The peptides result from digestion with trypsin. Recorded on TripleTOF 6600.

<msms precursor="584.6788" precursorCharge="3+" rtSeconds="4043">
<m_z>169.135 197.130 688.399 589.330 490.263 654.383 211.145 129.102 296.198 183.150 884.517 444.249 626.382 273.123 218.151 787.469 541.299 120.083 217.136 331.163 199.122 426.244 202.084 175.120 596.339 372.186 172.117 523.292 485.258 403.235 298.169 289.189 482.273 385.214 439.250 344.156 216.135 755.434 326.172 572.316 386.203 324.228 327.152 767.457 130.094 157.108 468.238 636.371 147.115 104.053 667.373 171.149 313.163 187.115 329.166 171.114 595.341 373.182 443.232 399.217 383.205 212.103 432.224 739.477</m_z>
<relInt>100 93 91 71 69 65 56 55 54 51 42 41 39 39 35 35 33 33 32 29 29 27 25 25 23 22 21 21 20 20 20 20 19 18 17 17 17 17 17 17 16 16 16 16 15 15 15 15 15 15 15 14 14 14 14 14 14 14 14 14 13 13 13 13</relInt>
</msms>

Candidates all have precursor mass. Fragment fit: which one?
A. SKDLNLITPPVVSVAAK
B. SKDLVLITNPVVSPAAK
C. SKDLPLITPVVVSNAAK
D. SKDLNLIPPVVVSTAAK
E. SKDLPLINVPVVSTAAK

Answer: C
How many b and y ions does each candidate match? 6 for A, 6 for B, 15 for C, 6 for D and 9 for E.

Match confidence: 99%
Ion assignments:
688.399 y7
589.330 y6
490.263 y5
654.383 b6
129.102 y1-H2O
296.198 internal PVV
884.517 y9
444.249 b4
218.151 y2
787.469 y8
541.299 b5
331.163 b3
426.244 b8-NH3++
596.339 internal PVVVSN
372.186 internal VSNA
523.292 b5-H2O
403.235 y4
289.189 y3
344.156 internal SNAA
216.135 b2
326.172 internal DLP
386.203 y4-NH3
324.228 internal LPL
767.457 b7
636.371 b6-H2O
147.115 y1
739.477 a7